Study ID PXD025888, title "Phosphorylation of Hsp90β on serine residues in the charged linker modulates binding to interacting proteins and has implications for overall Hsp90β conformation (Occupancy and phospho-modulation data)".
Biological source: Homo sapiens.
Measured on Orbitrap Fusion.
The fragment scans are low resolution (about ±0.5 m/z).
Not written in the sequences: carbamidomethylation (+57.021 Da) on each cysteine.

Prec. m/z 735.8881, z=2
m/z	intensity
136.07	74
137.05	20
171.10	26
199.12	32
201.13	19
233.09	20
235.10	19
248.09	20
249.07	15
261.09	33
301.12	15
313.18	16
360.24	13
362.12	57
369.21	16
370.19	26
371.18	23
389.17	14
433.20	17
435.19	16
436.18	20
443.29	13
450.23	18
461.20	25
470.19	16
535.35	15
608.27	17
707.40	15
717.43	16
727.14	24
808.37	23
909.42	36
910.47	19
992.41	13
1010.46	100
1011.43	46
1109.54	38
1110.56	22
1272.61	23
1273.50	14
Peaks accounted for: y3 +SAK(+8.01) 313.18, y4 +H 450.23, y6 +SA 608.27, y7 +V 707.40, y8 +T 808.37, y9 +T 909.42, y10 +T 1010.46, y11 +V 1109.54, y12 +Y 1272.61, b2 +TP 199.12, b3 +Y 362.12, b4 +V 461.20, y10-H2O 992.41, b4-H2O 443.29, a2 171.10, a4 or y4-NH3 433.20, parent-H2O++ 727.14, immonium Y 136.07, y9 M+1 910.47, y10 M+1 1011.43, y11 M+1 1110.56, y12 M+1 1273.50
Possible identities:
1. TPYVTTTVSAHSAK(+8.01)	0.99
Chemical formula: C58[13C]6H103N15[15N]2O22
Calculated monoisotopic mass: 1469.7606 Da
Share of listed intensity explained: 67%
Backbone bonds with an ion: 9 of 13
Protein match: Gamma-tubulin complex component 2 (TUBGCP2, Q9BSJ2)
Residues the ladder does not order: T1-P2, S9-A10, S12-K14